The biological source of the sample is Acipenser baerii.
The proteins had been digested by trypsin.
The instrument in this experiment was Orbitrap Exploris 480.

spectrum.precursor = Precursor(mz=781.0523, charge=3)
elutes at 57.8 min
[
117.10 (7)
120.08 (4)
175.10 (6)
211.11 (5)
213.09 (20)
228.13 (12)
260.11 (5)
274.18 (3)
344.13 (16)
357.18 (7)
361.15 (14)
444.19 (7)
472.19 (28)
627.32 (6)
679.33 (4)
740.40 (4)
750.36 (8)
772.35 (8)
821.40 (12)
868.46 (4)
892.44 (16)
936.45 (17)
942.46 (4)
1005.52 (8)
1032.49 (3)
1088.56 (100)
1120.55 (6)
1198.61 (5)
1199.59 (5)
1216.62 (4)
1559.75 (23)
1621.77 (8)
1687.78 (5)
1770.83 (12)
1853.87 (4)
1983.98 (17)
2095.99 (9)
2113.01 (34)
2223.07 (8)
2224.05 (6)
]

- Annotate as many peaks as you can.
  274.18	y2
627.32	y5
740.40	y6
868.46	y7
1005.52	y8
1120.55	y9
1770.83	y14
936.45	y15^2
228.13	b2
357.18	b3
1621.77	y13-H2O
1853.87	y15-H2O
2095.99	y17-H2O
2224.05	y18-H2O
211.11	b2-NH3
361.15	internal TMQ
120.08	F immonium

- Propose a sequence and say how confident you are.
  VQELTMQLFMDHQLHSEVR - 99%

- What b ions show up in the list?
  b2 and b3.

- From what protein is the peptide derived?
  Vitellogenin (W6I1T1, Acipenser ruthenus), residues 315 to 333 (shared; other genes: 2).

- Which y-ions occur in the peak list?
  y2, y5, y6, y7, y8, y9, y14 and y15.

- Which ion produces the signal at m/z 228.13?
  m/z 228.13 is assigned as b2, that is, the first 2 residues (VQ), charge 1+.